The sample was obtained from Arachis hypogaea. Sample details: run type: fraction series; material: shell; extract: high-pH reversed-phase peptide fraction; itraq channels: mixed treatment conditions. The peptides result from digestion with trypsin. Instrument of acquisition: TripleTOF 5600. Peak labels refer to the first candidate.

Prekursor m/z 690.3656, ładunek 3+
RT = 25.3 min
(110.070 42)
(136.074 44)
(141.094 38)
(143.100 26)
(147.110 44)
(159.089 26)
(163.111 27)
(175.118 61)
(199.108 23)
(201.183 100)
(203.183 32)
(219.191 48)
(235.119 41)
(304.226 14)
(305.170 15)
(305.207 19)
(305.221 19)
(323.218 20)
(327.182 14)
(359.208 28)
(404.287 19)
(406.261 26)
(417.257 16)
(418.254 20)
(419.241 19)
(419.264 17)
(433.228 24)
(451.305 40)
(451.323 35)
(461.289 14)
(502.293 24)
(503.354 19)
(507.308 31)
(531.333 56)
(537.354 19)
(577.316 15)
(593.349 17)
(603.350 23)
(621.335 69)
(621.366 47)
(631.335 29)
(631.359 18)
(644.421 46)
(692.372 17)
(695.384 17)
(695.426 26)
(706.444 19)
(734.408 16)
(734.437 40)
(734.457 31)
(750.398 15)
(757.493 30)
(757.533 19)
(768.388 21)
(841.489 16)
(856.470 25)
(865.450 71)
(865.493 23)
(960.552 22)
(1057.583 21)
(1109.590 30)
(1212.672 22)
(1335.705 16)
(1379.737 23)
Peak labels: y1 at 175.118 | y4 at 502.293 | y5 at 631.335 | y6 at 768.388 | y7 at 865.450 | y7++ at 433.228 | y9 at 1109.590 | b1 at 406.261 | b2 at 507.308 | b4 at 734.437 | b7 at 1057.583 | y6-H2O at 750.398 | b3-H2O at 603.350 | a3 at 593.349 | immonium H at 110.070
Possible identities:
1) [iTRAQ8plex]-TTNLPEPFPHELVDR - 0.99
Modifications: an iTRAQ 8-plex tag on the N-terminus
Mass error: -7.1 ppm
Order not shown by the fragments: N3-L4, P5-E6, L12-D14